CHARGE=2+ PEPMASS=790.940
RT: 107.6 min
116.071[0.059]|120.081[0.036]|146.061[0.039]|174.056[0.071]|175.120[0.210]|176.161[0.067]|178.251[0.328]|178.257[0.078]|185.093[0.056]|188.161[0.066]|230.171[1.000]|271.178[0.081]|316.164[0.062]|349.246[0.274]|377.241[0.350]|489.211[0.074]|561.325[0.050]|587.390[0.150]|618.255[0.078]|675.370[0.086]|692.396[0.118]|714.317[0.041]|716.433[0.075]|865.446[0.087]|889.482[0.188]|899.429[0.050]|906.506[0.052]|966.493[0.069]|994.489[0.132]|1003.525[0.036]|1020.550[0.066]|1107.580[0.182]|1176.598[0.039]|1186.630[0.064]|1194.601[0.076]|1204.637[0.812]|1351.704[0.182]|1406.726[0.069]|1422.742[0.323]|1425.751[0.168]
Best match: [+229.1629]-FPSNW[+3.9949]ELSVLR - fairly confident
Modified residues: a TMT 6/10/11-plex tag on the N-terminus and oxidation to kynurenine on W5
Molecular formula: C70[13C]4H114N17[15N]O20
Theoretical neutral mass: 1579.8561 Da
Intensity explained: 72%
Backbone bonds with an ion: 8 of 10
Taxon: Desulfitobacterium hafniense
Observed mass: 1579.865 Da
Matched peaks: y1 at 175.12; y5 at 587.39; y6 at 716.43; y7 at 906.51; y8 at 1020.55; y10 at 1204.64; b1 at 377.24; b3 at 561.33; b4 at 675.37; b5 at 865.45; b6 at 994.49; b7 at 1107.58; b8 at 1194.60; y2-NH3 at 271.18; y7-NH3 at 889.48; y8-NH3 at 1003.53; y10-H2O at 1186.63; b8-H2O at 1176.60; a1 at 349.25; a6 at 966.49; PS internal at 185.09; PSNW[+3.9949] internal at 489.21; PSNW[+3.9949]E internal at 618.26; F immonium at 120.08; tag ion at 230.17

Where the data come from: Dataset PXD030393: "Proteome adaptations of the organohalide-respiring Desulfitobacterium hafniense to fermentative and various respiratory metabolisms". The sample derives from Desulfitobacterium hafniense DCB-2. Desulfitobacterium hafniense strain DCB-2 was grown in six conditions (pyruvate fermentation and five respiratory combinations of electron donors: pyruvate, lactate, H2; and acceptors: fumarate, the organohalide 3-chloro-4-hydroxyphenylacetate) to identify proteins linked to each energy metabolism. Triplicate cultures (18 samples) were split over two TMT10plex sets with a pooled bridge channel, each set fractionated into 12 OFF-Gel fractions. Experimental condition: strain: DCB-2; material: cells; extract: OFF-Gel peptide fraction; fraction: 07. Proteolysis was carried out with trypsin. MS instrument: Orbitrap Fusion Lumos | fragmentation: HCD.